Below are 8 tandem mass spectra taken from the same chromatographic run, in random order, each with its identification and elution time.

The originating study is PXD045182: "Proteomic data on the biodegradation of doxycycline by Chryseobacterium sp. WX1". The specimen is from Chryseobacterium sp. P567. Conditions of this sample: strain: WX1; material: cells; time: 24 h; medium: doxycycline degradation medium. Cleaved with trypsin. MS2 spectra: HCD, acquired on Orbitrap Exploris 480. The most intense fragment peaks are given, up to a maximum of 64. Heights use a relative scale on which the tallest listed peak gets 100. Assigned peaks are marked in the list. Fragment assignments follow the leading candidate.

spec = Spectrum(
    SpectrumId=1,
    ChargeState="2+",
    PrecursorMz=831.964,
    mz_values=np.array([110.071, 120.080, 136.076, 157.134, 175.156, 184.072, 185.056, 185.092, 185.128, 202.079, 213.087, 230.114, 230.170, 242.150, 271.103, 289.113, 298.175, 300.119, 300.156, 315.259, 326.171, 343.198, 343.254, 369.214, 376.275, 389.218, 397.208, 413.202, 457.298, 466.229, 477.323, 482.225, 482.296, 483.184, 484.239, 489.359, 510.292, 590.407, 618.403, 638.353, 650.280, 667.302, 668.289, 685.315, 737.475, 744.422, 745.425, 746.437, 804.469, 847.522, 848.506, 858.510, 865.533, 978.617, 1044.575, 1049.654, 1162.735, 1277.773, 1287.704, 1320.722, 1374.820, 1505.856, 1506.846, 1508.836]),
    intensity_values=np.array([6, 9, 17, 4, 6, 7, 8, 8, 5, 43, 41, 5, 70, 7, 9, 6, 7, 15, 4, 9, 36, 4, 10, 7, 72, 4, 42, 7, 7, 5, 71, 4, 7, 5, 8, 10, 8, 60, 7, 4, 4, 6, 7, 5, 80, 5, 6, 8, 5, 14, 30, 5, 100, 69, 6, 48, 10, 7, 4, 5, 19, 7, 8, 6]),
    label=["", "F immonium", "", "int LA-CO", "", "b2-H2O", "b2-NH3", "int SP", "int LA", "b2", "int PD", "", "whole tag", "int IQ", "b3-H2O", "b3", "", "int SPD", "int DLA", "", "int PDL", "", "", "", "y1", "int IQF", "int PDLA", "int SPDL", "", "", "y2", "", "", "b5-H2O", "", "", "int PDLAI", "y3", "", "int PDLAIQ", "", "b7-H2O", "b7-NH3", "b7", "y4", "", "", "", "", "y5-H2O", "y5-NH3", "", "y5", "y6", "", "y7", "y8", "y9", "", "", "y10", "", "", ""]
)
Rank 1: NSSPDLAIQFLTK[TMT6plex], confident
RT: 40.1 min

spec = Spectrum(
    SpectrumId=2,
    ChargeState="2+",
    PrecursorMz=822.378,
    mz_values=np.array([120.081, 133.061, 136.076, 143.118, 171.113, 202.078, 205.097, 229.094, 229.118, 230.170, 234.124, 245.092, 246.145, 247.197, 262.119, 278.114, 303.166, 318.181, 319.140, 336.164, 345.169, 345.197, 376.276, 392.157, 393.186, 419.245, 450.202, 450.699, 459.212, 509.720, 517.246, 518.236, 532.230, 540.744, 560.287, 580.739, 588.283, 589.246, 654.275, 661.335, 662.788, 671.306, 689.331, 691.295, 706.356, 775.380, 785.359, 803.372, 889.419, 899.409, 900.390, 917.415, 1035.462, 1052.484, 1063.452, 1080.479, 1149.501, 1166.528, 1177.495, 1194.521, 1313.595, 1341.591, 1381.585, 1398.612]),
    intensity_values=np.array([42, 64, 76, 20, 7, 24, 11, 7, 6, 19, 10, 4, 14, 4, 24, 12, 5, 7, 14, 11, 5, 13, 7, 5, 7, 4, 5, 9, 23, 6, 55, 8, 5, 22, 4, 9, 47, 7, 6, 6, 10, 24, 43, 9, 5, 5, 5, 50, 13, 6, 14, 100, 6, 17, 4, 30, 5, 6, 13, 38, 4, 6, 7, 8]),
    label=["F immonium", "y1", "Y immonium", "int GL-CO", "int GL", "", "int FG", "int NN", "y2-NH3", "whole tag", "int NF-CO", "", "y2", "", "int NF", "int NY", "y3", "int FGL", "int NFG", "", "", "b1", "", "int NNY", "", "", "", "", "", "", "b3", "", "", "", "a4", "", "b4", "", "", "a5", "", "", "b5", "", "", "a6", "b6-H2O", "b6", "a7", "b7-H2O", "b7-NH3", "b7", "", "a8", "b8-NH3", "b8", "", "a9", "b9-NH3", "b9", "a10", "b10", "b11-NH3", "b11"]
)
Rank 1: [TMT6plex]-DGDATNNYNFGLN, confident
RT: 30.6 min

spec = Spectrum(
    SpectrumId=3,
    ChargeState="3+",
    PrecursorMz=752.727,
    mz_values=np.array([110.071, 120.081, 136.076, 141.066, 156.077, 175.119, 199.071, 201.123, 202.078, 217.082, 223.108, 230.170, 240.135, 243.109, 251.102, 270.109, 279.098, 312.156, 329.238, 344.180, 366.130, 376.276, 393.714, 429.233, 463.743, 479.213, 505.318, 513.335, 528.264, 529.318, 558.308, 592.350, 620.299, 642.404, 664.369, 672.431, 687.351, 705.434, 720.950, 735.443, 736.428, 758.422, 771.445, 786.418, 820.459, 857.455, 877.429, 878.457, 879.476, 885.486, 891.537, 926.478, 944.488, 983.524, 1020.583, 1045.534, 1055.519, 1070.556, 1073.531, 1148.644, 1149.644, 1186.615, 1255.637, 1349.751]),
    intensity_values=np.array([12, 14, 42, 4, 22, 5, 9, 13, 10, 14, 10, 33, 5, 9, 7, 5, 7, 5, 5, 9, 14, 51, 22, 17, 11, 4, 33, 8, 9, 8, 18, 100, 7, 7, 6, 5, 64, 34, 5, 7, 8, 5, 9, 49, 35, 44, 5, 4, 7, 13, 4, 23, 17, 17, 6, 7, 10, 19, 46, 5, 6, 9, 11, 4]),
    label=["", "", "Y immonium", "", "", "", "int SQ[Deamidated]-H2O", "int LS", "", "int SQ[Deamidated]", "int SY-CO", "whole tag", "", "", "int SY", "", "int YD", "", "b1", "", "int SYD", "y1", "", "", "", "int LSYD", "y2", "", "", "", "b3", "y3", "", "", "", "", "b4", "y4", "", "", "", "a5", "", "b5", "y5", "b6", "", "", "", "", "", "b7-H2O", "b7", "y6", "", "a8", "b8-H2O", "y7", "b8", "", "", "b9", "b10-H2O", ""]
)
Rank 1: [TMT6plex]-VNDEVASQ[Deamidated]LSYDISEK[TMT6plex], confident
RT: 37.5 min

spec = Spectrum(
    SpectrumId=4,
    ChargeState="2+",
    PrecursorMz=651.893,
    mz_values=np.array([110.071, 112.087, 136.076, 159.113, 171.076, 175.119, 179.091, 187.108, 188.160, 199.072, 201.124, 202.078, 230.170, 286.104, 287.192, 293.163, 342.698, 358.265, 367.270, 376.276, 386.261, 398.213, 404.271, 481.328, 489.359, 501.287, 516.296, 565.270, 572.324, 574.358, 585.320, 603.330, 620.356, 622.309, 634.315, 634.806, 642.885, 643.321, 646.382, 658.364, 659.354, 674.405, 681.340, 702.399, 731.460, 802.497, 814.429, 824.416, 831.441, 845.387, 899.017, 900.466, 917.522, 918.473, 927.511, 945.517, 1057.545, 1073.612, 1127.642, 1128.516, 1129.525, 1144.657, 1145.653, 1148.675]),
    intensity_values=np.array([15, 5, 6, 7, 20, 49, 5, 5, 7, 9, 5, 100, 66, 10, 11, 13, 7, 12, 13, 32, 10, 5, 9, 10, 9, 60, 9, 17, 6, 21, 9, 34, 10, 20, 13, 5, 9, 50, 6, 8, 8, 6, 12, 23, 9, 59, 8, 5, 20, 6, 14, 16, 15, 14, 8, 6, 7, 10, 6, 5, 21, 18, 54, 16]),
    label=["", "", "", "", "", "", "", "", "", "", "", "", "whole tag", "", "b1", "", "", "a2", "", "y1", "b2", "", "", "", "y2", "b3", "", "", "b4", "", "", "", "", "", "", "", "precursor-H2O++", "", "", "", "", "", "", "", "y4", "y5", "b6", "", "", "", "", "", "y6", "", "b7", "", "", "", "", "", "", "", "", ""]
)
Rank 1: [TMT6plex]-GVN[Deamidated]ANQLK[TMT6plex], confident
RT: 21.9 min

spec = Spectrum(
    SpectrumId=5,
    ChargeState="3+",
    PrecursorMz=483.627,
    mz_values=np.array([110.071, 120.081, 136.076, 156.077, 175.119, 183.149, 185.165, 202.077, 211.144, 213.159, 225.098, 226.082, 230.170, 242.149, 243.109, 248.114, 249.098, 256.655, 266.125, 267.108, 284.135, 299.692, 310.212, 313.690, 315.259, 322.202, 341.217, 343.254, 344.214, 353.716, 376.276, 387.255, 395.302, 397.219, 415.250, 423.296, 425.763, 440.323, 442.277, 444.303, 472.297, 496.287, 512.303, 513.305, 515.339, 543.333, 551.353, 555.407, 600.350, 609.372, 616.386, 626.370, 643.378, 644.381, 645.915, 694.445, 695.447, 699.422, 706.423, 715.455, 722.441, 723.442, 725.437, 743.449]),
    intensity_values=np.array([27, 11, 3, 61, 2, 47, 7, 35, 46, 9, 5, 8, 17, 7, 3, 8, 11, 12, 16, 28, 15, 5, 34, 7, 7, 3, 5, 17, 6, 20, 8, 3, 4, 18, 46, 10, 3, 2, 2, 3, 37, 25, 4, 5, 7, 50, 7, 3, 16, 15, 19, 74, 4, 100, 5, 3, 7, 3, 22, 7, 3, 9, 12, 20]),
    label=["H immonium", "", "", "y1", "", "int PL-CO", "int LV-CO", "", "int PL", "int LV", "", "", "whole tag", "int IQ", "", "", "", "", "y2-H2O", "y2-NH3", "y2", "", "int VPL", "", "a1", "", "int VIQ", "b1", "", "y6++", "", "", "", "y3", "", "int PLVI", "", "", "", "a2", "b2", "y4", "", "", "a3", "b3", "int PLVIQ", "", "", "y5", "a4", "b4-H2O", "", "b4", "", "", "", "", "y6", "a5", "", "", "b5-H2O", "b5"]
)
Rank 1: [TMT6plex]-IEATVPLVIQH, confident
RT: 36.2 min

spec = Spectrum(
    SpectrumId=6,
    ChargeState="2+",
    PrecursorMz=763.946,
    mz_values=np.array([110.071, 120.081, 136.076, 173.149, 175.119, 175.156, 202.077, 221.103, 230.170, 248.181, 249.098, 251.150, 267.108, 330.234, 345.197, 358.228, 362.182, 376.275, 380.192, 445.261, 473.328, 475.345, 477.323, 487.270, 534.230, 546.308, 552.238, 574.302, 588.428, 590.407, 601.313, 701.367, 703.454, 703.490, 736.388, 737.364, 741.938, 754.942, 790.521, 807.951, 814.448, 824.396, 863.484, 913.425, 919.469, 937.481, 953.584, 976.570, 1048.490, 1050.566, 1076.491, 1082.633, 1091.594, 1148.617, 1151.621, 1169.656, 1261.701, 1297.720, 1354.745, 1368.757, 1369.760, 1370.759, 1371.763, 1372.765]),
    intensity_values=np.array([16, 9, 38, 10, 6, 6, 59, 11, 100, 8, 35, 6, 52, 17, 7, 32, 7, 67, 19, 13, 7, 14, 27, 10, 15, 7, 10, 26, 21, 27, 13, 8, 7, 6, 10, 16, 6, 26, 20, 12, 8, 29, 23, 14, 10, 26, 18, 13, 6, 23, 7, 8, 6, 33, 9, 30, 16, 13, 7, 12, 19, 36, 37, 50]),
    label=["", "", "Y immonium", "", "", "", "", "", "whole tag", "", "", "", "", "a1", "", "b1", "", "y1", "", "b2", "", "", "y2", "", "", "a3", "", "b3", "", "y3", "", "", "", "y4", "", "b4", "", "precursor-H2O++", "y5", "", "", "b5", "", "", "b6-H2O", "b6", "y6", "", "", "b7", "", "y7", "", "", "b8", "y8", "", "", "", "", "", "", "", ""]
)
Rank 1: [TMT6plex]-QSEYSILTK[TMT6plex], fairly confident
RT: 30.4 min

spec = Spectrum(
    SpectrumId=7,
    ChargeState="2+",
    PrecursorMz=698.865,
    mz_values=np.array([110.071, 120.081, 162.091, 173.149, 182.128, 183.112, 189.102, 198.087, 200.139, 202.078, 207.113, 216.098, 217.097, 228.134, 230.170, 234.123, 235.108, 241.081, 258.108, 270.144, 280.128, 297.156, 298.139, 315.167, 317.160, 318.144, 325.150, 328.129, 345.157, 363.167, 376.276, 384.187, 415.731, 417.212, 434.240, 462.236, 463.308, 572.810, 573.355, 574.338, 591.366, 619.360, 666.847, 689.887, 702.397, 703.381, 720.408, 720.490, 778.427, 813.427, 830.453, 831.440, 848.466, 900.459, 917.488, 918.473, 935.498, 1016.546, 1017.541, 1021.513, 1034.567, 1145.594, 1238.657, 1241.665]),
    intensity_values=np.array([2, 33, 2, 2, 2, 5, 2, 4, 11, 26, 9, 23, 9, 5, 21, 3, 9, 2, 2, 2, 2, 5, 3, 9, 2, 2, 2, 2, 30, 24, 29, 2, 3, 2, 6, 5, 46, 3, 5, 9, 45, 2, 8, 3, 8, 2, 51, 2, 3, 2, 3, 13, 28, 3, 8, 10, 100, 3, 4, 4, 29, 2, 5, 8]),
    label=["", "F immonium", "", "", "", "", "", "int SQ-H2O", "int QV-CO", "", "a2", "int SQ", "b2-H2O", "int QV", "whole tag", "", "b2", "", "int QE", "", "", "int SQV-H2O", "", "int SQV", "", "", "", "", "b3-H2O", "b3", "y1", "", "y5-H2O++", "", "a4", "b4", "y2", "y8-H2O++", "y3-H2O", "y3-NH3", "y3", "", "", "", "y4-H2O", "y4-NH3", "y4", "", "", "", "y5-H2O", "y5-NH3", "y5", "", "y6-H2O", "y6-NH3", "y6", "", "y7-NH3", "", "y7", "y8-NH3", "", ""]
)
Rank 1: FSQVSQEQSK[TMT6plex], confident
RT: 12.7 min

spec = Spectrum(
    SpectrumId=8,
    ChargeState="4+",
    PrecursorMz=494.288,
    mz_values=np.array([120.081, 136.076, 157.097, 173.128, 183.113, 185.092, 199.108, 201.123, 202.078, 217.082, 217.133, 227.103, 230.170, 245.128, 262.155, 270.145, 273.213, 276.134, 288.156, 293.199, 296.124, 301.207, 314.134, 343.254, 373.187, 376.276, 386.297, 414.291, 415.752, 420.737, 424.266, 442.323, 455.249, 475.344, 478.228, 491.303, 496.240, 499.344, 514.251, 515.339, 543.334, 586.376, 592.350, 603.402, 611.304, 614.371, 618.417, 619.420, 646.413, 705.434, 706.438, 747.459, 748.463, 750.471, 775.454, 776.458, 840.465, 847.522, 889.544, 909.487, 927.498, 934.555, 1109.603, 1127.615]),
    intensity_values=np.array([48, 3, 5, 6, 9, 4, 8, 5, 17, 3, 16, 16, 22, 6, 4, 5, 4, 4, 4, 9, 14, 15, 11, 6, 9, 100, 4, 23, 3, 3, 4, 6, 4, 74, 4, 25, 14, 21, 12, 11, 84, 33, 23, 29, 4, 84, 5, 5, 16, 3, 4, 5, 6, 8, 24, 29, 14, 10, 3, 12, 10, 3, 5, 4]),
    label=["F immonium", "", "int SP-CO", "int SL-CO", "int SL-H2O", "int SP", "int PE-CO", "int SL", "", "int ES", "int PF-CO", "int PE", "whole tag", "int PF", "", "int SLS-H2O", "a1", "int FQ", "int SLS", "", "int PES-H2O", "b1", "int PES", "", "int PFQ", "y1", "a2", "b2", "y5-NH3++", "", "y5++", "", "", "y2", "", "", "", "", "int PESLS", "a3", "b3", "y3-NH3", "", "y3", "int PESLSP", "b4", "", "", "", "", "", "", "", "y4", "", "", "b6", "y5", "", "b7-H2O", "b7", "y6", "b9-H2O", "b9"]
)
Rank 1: [TMT6plex]-ALEAPESLSPFQVK[TMT6plex], confident
RT: 38.1 min